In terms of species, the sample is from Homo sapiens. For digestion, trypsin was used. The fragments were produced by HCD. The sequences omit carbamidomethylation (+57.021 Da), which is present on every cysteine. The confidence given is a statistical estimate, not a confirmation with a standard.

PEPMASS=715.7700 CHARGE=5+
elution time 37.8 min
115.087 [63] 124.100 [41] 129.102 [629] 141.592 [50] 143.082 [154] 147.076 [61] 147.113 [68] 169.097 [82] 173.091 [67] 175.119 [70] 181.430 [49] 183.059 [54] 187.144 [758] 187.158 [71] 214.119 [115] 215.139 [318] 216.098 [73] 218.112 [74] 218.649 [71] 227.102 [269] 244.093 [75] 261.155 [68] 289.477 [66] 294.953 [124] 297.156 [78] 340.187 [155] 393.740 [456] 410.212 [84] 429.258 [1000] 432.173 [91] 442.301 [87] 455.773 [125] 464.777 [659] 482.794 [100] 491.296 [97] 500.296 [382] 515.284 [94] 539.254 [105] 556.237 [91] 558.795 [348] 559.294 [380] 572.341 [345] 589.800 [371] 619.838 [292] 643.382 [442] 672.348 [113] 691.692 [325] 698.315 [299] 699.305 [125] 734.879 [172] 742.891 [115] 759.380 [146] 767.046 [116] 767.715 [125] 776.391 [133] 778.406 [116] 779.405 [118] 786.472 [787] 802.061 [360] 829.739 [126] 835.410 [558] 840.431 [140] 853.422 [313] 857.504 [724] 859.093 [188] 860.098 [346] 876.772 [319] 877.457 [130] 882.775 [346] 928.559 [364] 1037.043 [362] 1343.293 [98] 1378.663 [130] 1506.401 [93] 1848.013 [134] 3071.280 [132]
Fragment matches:
m/z 175.119: y1
m/z 672.348: y6
m/z 840.431: y8
m/z 619.838: y11++
m/z 734.879: y13++
m/z 1037.043: y18++
m/z 691.692: y18+++
m/z 835.410: y22+++
m/z 859.093: y23+++
m/z 882.775: y24+++
m/z 215.139: b2
m/z 442.301: b4
m/z 786.472: b8
m/z 393.740: b8++
m/z 857.504: b9
m/z 429.258: b9++
m/z 928.559: b10
m/z 464.777: b10++
m/z 500.296: b11++
m/z 779.405: b23+++
m/z 455.773: b10-H2O++
m/z 491.296: b11-H2O++
m/z 742.891: b16-NH3++
m/z 187.144: a2
m/z 115.087: int AA-CO
m/z 143.082: int AA
m/z 169.097: int PA
m/z 173.091: int TA
m/z 214.119: int AAA
m/z 216.098: int SQ
m/z 227.102: int PE
m/z 244.093: int QD
m/z 432.173: int TSQD
Leading candidate: TIKVTTAAAAAATSQDPEQHLTELREPAPGTNQR isolated at M+1 - good, 85%; else another sequence or form - speculative, 15%
Molecular formula: C150H249N47O54; Calculated mass: 3572.8183 Da; Matched intensity: 57%; Bonds covered: 13 of 33; Protein match: COP9 signalosome complex subunit 7a (COPS7A, Q9UBW8); Position in protein: 219-252